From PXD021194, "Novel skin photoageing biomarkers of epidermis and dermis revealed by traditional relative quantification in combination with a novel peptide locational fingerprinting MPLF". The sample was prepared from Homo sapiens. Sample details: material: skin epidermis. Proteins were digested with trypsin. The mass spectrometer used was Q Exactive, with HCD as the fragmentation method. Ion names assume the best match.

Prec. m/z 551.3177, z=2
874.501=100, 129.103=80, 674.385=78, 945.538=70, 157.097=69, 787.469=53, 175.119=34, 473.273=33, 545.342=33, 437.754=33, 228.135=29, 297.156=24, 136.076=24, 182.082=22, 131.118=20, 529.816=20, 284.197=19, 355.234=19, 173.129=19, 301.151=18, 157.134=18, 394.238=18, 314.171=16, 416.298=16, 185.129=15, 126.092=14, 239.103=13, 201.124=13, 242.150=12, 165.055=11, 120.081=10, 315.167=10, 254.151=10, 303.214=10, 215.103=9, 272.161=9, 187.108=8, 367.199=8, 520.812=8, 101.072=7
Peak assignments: y1 +R at 175.12, y2 +K at 303.21, y3 +L at 416.30, y4 +E at 545.34, y5 +E at 674.39, y6 +L at 787.47, y6^2 at 394.24, y7 +S at 874.50, y7^2 at 437.75, y8 +A at 945.54, y8^2 at 473.27, b1 +(+43.01)-L at 157.10, b2 +A at 228.14, b3 +S at 315.17, b3-H2O at 297.16, a1 at 129.10, int SL-CO at 173.13, int SL at 201.12, int ASL-H2O at 254.15, int ASL at 272.16
Proposed peptides:
- (+43.01)-LASLEELKR 90%
Elemental formula: C47H84N14O16; Precursor mass error: +1.7 ppm; Share of listed intensity explained: 72%; Protein: Desmoplakin (DSP, P15924); Location: 1076-1084; Measured neutral mass: 1100.621 Da; Residues the ladder does not order: none